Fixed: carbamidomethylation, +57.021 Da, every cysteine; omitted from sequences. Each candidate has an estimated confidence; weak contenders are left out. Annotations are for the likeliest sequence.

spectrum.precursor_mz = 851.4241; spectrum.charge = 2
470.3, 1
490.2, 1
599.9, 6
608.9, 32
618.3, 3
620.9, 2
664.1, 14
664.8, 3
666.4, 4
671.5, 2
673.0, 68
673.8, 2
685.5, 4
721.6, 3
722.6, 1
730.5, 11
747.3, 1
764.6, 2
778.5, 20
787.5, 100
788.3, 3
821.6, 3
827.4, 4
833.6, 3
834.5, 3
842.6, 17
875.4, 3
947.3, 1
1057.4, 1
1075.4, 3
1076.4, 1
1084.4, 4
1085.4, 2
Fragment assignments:
m/z 618.3: y5
m/z 747.3: y6 +E
m/z 875.4: y7 +Q
m/z 1075.4: y9 +AE
m/z 673.0: y11(2+) +IR
m/z 730.5: y12(2+) +D
m/z 827.4: b7
m/z 1084.4: b9 +QE
m/z 778.5: b13(2+)
m/z 1057.4: y9-18
m/z 664.1: y11-18(2+)
m/z 842.6: prec-18(2+)
m/z 1076.4: y9+i
m/z 1085.4: b9+i
Proposed peptide: IEDIRAEQEREGEK
Confidence in the match: 0.99
Mods: none | Molecular formula: C69H116N22O28 | Monoisotopic mass: 1700.8329 Da | Precursor mass error: +0.4 ppm | Matched intensity: 47%

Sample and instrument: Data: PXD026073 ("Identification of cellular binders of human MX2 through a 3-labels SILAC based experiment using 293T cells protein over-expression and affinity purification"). The sample was taken from Homo sapiens. Experimental condition: strain: 293T; material: cell lysate; extract: streptavidin affinity purification. Digestion: trypsin. Instrument for these spectra: LTQ Orbitrap Velos. Low-resolution MS/MS; allow 0.5 m/z on fragment masses.